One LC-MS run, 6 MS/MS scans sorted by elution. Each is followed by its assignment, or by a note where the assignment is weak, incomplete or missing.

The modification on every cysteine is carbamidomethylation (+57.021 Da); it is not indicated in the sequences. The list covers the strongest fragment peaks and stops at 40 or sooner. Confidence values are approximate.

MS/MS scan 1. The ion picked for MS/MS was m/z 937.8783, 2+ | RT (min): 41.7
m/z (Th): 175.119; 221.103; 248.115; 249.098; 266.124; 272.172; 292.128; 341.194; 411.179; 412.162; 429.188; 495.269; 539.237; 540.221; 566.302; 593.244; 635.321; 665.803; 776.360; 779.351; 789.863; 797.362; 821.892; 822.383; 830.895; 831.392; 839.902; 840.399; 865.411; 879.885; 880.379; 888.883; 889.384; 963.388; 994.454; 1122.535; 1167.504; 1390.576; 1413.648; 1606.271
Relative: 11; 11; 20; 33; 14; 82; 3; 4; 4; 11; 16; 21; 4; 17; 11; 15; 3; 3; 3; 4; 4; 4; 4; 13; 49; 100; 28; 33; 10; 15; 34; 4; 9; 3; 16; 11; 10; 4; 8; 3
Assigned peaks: 175.119 (y1 +R), 272.172 (y2 +P), 593.244 (y5 +PGS[+79.9663]), 266.124 (b2 +QH), 429.188 (b3 +Y), 341.194 (y3-98), 495.269 (y5-98), 566.302 (y6-98), 963.388 (y9-98), 248.115 (b2-18), 249.098 (b2-17), 411.179 (b3-18), 412.162 (b3-17), 539.237 (b4-18), 540.221 (b4-17), 797.362 (b6-17), 888.883 (p-98^2), 292.128 (internal-YQ)
Candidate peptides: {"QHYQKETES[+79.9663]APGS[+79.9663]PR": "55%", "QHYQKET[+79.9663]ESAPGS[+79.9663]PR": "45%"}
Precursor neutral mass: 1873.742 Da

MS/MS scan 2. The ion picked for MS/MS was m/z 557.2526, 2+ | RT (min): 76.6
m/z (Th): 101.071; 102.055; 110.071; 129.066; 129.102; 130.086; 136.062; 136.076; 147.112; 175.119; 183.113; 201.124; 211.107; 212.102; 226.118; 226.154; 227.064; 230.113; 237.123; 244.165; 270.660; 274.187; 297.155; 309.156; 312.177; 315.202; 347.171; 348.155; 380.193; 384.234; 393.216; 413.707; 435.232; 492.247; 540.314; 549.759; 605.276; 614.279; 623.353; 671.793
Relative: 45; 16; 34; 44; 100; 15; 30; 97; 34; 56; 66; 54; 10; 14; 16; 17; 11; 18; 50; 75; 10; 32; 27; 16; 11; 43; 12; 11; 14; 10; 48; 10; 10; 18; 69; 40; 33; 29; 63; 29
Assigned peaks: 147.112 (y1 +K), 244.165 (y2 +P), 315.202 (y3 +A), 540.314 (y5 +PQ), 270.660 (y5^2), 129.066 (b2 +GA), 230.113 (b3 +T), 129.102 (y1-18), 130.086 (y1-17), 226.154 (y2-18), 623.353 (y6-98), 312.177 (y6-98^2), 212.102 (b3-18), 101.071 (a2), 226.118 (internal-PQ), 297.155 (internal-PQA), 136.076 (Imm-Y)
Candidate peptides: {"GATYT[+79.9663]PQAPK": "98%"}
Modifications: phosphorylation on T5; Calculated mass: 1112.4903 Da; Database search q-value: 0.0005; Precursor neutral mass: 1112.491 Da; Order not fixed by the main ion series: G1-A2, Y4-T5, P6-Q7

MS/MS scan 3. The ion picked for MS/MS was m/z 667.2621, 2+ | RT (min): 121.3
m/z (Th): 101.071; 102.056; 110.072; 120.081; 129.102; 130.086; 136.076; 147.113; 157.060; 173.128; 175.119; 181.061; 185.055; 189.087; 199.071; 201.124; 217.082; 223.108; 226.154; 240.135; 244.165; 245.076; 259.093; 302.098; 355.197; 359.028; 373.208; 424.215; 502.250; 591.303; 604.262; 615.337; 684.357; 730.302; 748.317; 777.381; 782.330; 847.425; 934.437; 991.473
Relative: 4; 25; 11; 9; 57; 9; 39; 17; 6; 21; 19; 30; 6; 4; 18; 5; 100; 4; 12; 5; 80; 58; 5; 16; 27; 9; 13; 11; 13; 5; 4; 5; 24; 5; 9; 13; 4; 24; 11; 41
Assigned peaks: 147.113 (y1 +K), 244.165 (y2 +P), 373.208 (y3 +E), 502.250 (y4 +E), 615.337 (y5 +L), 782.330 (y6 +S[+79.9663]), 245.076 (b2 +DE), 302.098 (b3 +G), 129.102 (y1-18), 130.086 (y1-17), 226.154 (y2-18), 355.197 (y3-18), 684.357 (y6-98), 847.425 (y7-98), 424.215 (y7-98^2), 991.473 (y9-98), 217.082 (a2), 259.093 (internal-EE), 102.056 (Imm-E), 136.076 (Imm-Y)
Candidate peptides: {"DEGSYS[+79.9663]LEEPK": "99%"}
Modifications: phosphorylation on S6; Calculated mass: 1332.5123 Da; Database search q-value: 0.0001; Precursor neutral mass: 1332.510 Da; Order not fixed by the main ion series: D1-E2, S4-Y5

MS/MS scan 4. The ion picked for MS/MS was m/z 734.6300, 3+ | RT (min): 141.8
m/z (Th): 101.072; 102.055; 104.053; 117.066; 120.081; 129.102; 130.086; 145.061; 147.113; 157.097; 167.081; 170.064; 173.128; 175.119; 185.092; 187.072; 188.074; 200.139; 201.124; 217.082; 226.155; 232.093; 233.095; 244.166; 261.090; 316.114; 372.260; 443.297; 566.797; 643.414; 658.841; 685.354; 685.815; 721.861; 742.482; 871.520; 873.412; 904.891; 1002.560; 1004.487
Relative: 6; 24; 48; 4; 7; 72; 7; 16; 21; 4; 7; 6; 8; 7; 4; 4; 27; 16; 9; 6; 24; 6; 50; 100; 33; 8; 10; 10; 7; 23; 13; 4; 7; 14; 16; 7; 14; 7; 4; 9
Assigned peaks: 147.113 (y1 +K), 244.166 (y2 +P), 1004.487 (y9), 566.797 (y10^2 +K), 658.841 (y12^2 +PS), 261.090 (b2 +ME), 129.102 (y1-18), 130.086 (y1-17), 226.155 (y2-18), 721.861 (y14-98^2), 233.095 (a2), 157.097 (internal-PS-28), 167.081 (internal-PS-18), 173.128 (internal-SL-28), 185.092 (internal-PS), 201.124 (internal-SL), 217.082 (internal-ES), 101.072 (Imm-Q), 102.055 (Imm-E), 104.053 (Imm-M), 120.081 (Imm-F)
Candidate peptides: {"MESS[+79.9663]FGS[+79.9663]PSKQESSESLPK": "45%", "MES[+79.9663]SFGS[+79.9663]PSKQESSESLPK": "45%"}
Precursor neutral mass: 2200.868 Da

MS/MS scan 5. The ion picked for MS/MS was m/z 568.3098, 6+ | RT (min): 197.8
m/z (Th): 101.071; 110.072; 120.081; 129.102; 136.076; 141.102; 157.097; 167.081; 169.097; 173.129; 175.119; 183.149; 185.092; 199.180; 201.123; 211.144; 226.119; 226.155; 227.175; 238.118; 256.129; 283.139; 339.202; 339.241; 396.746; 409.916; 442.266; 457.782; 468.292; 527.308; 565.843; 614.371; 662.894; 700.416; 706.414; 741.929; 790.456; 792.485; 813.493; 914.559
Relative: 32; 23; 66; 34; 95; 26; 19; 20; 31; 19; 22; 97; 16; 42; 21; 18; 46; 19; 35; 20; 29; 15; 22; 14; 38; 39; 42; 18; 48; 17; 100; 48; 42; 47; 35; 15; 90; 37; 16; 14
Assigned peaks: 175.119 (y1 +R), 792.485 (y7), 396.746 (y7^2), 565.843 (y10^2 +PQI), 614.371 (y11^2 +P), 409.916 (y11^3), 662.894 (y12^2 +P), 442.266 (y12^3), 706.414 (y13^2 +S), 741.929 (y14^2 +A), 790.456 (y15^2 +P), 527.308 (y15^3), 227.175 (b2 +IL), 199.180 (a2), 141.102 (internal-PA-28), 157.097 (internal-SP-28), 167.081 (internal-SP-18), 169.097 (internal-PA), 173.129 (internal-SL-28), 183.149 (internal-PL-28), 185.092 (internal-SP), 201.123 (internal-SL), 211.144 (internal-PL), 226.119 (internal-PQ), 238.118 (internal-PAS-18), 256.129 (internal-PAS), 283.139 (internal-GPQ), 339.202 (internal-PLQ), 101.071 (Imm-Q)
Candidate peptides: {"ILEGPQQSLSGS[+79.9663]PLQPIPASPPPQIPPGLRPR": "50%", "ILEGPQQS[+79.9663]LSGSPLQPIPASPPPQIPPGLRPR": "20%", "ILEGPQQSLS[+79.9663]GSPLQPIPASPPPQIPPGLRPR": "15%"}
Precursor neutral mass: 3403.815 Da

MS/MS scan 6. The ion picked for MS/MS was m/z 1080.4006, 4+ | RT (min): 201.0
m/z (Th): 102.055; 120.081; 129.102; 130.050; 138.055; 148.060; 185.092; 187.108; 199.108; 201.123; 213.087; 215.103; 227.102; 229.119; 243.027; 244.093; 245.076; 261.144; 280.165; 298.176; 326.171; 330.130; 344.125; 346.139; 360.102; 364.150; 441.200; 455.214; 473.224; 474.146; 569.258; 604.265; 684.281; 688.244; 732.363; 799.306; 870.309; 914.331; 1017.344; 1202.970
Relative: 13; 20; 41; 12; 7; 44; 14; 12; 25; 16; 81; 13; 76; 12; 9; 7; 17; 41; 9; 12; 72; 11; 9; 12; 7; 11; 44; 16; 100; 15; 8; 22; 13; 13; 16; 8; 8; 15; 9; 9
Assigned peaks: 148.060 (y1 +E), 261.144 (y2 +L), 473.224 (y4 +PD), 604.265 (y5 +M), 732.363 (y6 +K), 364.150 (b3 +FSE), 870.309 (b7), 1017.344 (b8 +M[+15.9949]), 130.050 (y1-18), 455.214 (y4-18), 346.139 (b3-18), 244.093 (internal-DGA), 326.171 (internal-DLP), 330.130 (internal-DVD), 344.125 (internal-MPD), 360.102 (internal-DED), 441.200 (internal-PEVD), 569.258 (internal-PEVDGA), 102.055 (Imm-E), 120.081 (Imm-F)
Candidate peptides: {"FSEMM[+15.9949]NNM[+15.9949]GGDEDVDLPEVDGADDDSQDS[+79.9663]DDEKMPDLE": "35%", "FSEMM[+15.9949]NNM[+15.9949]GGDEDVDLPEVDGADDDS[+79.9663]QDSDDEKMPDLE": "15%", "FSEM[+15.9949]MNNM[+15.9949]GGDEDVDLPEVDGADDDS[+79.9663]QDSDDEKMPDLE": "10%", "something unlisted": "40%"}
Precursor neutral mass: 4317.573 Da

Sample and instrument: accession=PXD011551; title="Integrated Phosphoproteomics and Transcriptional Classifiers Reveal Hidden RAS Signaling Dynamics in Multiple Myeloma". Sample source (organism): Homo sapiens. Phosphoproteomics of human multiple myeloma cell lines to study RAS-related signaling. Here two lines, MM.1S and AMO-1, are profiled in three biological replicates each, label-free. Sample conditions: health: multiple myeloma; strain: AMO-1; extract: phosphopeptide enrichment (Fe3+-IMAC). Digestion of the proteins employed trypsin. Instrument and fragmentation method: Q Exactive Plus, HCD.